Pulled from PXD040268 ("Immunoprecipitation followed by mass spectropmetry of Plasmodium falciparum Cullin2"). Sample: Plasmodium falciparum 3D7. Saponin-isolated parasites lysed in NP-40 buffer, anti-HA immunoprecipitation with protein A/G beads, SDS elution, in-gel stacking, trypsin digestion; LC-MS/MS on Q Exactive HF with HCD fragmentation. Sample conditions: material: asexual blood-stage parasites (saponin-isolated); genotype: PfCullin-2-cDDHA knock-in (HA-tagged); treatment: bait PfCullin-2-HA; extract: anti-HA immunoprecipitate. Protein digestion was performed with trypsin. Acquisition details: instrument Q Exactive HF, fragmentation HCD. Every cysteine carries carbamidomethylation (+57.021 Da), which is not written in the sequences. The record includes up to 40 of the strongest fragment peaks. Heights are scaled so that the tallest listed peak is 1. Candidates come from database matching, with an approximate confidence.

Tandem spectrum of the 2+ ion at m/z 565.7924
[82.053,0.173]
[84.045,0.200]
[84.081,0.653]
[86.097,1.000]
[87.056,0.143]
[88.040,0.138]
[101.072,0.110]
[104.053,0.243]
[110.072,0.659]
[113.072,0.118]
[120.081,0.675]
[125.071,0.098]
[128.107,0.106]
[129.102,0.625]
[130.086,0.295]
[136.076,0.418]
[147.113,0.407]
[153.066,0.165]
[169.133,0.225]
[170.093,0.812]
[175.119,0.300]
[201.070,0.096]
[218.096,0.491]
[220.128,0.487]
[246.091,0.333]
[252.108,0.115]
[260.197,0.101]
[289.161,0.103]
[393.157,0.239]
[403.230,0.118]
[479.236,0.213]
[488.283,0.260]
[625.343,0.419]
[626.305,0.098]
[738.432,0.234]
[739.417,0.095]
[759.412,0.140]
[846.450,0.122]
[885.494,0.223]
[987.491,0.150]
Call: NMFIHNNIK
Reliability: 0.99
Modifications: none
Chemical formula: C50H79N15O13S
Theoretical neutral mass: 1129.5702 Da
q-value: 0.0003
From protein: WD repeat-containing protein, putative (PF3D7_1410300, Q8ILZ2)
Residues the ladder does not order: N1-M2
Marked peaks:
y1 147.11
y2 260.20
y4 488.28
y5 625.34
y6 738.43
y7 885.49
b2 246.09
b3 393.16
y1-18 129.10
y1-17 130.09
a1 87.06
a2 218.10
internal-HN 252.11
internal-IHNN 479.24
K-17 immonium 84.08
L/I immonium 86.10
M immonium 104.05
H immonium 110.07
F immonium 120.08